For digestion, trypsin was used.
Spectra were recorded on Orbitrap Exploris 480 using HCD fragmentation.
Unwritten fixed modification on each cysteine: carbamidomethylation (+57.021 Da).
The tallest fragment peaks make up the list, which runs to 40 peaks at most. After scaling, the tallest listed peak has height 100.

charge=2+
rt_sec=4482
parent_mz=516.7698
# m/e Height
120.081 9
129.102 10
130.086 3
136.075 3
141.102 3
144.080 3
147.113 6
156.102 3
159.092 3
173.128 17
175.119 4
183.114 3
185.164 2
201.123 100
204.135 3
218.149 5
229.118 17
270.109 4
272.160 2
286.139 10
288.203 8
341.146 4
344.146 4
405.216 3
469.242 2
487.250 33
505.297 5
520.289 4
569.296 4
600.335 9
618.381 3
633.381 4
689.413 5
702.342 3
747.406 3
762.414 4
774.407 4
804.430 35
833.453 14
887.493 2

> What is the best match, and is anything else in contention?
DIGFLPGDAK (confidence 99%)

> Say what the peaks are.
y1 +K 147.113, y2 +A 218.149, y5 +PGD 487.250, y6 +L 600.335, y7 +F 747.406, y8 +G 804.430, b2 +DI 229.118, b3 +G 286.139, y1-H2O 129.102, y1-NH3 130.086, y5-H2O 469.242, a2 201.123, internal PGD 270.109, internal PGDA 341.146, Imm-F 120.081
Probable second peptide in the scan: SIAEIITMR, charge 2, m/z 517.29; its peaks: y1 175.119, b3 272.160, y4 520.289, y6 762.414, y7 833.453